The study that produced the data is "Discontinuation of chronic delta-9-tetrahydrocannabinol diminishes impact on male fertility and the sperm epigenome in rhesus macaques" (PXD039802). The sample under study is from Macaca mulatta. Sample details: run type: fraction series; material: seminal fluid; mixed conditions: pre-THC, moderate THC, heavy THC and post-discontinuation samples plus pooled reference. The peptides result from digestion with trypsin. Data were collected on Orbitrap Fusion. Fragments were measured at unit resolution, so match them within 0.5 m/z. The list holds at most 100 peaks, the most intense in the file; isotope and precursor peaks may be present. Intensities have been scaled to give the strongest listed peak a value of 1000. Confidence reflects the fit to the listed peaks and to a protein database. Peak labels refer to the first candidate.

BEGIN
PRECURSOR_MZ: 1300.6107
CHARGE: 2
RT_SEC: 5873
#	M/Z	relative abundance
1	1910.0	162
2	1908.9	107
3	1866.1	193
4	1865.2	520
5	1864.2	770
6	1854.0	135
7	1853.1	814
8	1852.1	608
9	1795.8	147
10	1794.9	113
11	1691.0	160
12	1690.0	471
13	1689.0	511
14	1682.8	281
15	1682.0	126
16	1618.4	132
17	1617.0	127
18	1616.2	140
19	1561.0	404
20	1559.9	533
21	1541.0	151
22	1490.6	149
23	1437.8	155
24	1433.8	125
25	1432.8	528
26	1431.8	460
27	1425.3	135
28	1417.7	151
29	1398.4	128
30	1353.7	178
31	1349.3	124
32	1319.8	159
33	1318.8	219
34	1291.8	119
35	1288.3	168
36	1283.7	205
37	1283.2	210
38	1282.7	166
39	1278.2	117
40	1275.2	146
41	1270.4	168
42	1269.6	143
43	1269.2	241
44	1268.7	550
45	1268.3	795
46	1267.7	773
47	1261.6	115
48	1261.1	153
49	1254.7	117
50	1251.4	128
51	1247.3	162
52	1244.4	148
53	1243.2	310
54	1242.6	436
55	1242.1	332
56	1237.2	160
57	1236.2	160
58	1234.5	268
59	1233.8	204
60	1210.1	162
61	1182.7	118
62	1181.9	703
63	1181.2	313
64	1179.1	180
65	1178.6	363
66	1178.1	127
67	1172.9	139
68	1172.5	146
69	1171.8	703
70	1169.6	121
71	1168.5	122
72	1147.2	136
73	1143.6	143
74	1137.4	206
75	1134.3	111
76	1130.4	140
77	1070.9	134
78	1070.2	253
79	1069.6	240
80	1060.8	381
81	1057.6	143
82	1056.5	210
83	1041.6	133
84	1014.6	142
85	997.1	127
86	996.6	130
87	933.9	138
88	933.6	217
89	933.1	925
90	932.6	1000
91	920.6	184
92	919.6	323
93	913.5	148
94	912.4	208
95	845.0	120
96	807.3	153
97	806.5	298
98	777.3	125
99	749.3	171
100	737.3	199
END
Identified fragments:
* 749.3 = y7
* 806.5 = b5
* 807.3 = b5 13C
* 912.4 = y8
* 913.5 = y8 13C
* 919.6 = b6
* 920.6 = b6 13C
* 1041.6 = y9
* 1056.5 = b7
* 1057.6 = b7 13C
* 1143.6 = a8
* 1169.6 = y10
* 1171.8 = b8
* 1282.7 = y11
* 1291.8 = parent-H2O++
* 1318.8 = b9
* 1319.8 = b9 13C
* 1431.8 = b10
* 1559.9 = b11
* 1561.0 = b11 13C
* 1689.0 = b12
* 1690.0 = b12 13C
* 1794.9 = y15
* 1795.8 = y15 13C
* 1852.1 = b13
* 1853.1 = b13 13C
Candidates, best first:
- [+304.2071]-AAC[+57.0215]AQLHDFLQEYGTQGC[+57.0215]QV - 99%
Elemental formula: C105[13C]7H171N29[15N]2O36S2
Theoretical neutral mass: 2599.2120 Da
Share of listed intensity explained: 30%
Backbone bonds with an ion: 9 of 19
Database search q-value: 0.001
Measured neutral mass: 2599.207 Da